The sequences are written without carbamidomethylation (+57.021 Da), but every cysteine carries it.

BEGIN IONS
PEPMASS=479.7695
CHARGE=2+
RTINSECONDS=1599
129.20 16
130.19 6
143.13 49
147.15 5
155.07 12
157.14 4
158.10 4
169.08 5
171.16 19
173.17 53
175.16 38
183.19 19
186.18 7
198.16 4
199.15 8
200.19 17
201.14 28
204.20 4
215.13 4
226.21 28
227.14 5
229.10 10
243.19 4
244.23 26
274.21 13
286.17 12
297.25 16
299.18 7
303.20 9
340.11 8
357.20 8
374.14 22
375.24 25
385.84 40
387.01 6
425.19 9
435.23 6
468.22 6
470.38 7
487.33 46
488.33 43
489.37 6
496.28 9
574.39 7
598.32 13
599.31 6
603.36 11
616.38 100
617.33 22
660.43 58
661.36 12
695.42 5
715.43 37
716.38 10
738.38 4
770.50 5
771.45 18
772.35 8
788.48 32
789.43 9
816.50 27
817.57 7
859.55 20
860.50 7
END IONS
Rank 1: AATVELAQR, firm
Mods: none; Intensity explained: 43%; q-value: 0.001; Order taken from the database: none
Assignments: 175.16 -> y1, 303.20 -> y2, 374.14 -> y3, 487.33 -> y4, 616.38 -> y5, 715.43 -> y6, 816.50 -> y7, 143.13 -> b2, 157.14 -> y1-H2O, 158.10 -> y1-NH3, 286.17 -> y2-NH3, 357.20 -> y3-NH3, 470.38 -> y4-NH3, 598.32 -> y5-H2O, 226.21 -> b3-H2O, 244.23 -> b3 or y4²⁺, 617.33 -> y5 13C, 716.38 -> y6 13C, 817.57 -> y7 13C

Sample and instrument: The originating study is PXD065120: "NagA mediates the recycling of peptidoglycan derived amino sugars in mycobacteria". In terms of species, the sample is from Mycolicibacterium smegmatis. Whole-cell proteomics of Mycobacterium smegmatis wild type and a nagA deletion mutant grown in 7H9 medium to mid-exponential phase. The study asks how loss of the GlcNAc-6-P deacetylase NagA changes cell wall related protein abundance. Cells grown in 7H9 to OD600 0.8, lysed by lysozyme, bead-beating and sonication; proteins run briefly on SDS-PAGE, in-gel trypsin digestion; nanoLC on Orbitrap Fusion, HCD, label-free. The sample: material: whole cells; medium: Middlebrook 7H9; time: mid-exponential phase (OD600 0.8); genotype: wild type. The proteins underwent trypsin digestion. Instrument | Orbitrap Fusion. Low-resolution MS/MS; allow 0.5 m/z on fragment masses.